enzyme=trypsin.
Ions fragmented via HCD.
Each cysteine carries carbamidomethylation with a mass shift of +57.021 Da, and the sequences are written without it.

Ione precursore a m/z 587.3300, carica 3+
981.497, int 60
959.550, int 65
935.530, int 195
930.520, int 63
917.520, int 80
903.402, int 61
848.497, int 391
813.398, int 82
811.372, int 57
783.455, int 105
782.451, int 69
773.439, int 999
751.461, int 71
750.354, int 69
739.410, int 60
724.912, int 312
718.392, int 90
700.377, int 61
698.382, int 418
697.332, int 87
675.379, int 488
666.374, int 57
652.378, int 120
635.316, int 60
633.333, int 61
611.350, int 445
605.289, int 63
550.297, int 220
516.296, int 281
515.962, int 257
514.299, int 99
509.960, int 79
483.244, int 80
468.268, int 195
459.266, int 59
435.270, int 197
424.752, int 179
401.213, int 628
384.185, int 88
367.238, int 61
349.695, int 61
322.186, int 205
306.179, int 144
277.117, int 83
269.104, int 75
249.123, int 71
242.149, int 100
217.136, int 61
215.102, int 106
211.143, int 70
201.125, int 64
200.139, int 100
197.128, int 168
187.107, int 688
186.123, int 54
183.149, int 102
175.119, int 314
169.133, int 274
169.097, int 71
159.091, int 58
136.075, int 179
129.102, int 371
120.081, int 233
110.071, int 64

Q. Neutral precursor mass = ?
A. 1758.968 Da = 3 × (m/z − 1.00728).

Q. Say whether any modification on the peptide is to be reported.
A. No, none.

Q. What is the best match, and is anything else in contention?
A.
* DVPVVRLPADSPIPER (0.99)

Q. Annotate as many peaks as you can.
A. 169.10 is internal PA | 169.13 is internal VP-CO | 175.12 is y1 | 183.15 is internal LP-CO | 187.11 is a2 | 197.13 is internal VP | 211.14 is internal LP | 215.10 is b2 | 306.18 is y5(2+) | 349.70 is y6(2+) | 384.19 is y3-NH3 | 401.21 is y3 | 514.30 is y4 | 515.96 is y14(3+) | 516.30 is y14(3+) 13C | 611.35 is y5 | 666.37 is y12-H2O(2+) | 675.38 is y12(2+) | 698.38 is y6 | 724.91 is y13(2+) | 773.44 is y14(2+) | 981.50 is y9